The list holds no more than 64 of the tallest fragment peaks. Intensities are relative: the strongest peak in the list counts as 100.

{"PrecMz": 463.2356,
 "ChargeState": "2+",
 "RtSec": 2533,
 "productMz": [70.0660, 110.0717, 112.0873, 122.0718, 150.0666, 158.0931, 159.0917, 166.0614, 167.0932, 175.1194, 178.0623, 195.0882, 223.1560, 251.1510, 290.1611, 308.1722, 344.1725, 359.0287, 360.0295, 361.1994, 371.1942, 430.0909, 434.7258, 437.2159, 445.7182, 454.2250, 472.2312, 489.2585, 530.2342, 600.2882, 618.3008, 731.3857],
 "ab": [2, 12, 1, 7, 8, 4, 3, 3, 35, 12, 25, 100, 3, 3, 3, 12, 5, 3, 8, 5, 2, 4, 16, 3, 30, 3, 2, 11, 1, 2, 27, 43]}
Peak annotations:
y1 +R 175.1194
y2 +W 361.1994
y3 +Q 489.2585
y4 +E 618.3008
y5 +L 731.3857
y6(2+) +H 434.7258
b2 +GH 195.0882
b3 +L 308.1722
b4 +E 437.2159
y1-NH3 158.0931
y2-NH3 344.1725
y3-NH3 472.2312
y4-H2O 600.2882
b3-H2O 290.1611
a2 167.0932
internal HL-CO 223.1560
internal HL 251.1510
internal LEQ 371.1942
imm(H) 110.0717
imm(R-NH3) 112.0873
imm(W) 159.0917
Shortlist:
1. GHLEQWR (high)
Elemental formula: C41H60N14O11; Precursor mass error: +0.1 ppm; Share of listed intensity explained: 76%; Bond coverage: 6 of 6; Observed mass: 924.457 Da

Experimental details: Species listed for the study: Leishmania tarentolae and Trypanosoma cruzi strain CL Brener. The digesting enzyme was trypsin. What were the spectra measured on? Q Exactive.